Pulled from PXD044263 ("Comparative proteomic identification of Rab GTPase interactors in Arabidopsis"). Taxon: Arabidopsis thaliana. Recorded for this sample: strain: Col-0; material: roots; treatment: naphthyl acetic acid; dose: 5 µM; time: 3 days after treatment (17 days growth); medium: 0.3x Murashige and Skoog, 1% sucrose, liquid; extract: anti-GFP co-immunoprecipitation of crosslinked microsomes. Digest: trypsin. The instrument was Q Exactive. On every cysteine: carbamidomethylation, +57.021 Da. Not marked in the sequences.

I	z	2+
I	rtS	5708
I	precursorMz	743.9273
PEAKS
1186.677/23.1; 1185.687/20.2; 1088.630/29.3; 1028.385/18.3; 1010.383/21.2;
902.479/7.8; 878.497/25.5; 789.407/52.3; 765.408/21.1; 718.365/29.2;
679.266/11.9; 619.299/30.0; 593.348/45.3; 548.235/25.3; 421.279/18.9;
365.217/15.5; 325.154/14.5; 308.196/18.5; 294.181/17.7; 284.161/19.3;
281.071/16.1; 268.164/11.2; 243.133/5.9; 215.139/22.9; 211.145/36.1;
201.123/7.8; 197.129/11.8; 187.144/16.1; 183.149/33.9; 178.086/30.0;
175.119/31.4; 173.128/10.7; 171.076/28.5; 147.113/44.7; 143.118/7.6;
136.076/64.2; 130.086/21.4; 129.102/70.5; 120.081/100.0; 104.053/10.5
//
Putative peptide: STLPPLISAIEAFK (confidence 99%)
Calculated monoisotopic mass: 1485.8443 Da
Backbone bonds with an ion: 7 of 13
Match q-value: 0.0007
Observed mass: 1485.840 Da
Ion assignments:
imm F	120.081
y1-H2O	129.102
y1-NH3	130.086
y1	147.113
b2-H2O	171.076
b3-H2O	284.161
y2	294.181
internal-LPP	308.196
y3	365.217
internal-LPPL	421.279
y11^2+	593.348
y7	765.408
y8	878.497
y10	1088.630
y11	1185.687